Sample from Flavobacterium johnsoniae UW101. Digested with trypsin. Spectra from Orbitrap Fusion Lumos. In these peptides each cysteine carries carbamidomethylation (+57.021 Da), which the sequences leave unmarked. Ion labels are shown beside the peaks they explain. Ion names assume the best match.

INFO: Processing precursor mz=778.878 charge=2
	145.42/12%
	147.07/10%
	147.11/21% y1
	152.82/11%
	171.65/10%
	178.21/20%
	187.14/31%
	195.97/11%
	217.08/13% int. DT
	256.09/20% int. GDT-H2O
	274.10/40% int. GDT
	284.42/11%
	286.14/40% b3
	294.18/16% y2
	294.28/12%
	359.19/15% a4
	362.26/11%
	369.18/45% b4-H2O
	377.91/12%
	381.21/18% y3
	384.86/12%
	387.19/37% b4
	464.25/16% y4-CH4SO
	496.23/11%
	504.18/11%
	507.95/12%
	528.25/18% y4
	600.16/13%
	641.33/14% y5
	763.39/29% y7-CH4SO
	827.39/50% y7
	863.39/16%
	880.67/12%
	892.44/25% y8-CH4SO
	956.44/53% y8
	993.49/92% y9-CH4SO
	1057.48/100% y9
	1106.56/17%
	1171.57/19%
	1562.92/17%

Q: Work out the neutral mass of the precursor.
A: Neutral mass: 1555.741 Da; formula: (m/z − 1.00728) × 2.

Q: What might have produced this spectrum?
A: IGDTLTEGEIM(+15.99)SFK
ID confidence: 99%

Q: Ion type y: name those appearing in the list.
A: y1, y2, y3, y4, y5, y7, y8 and y9.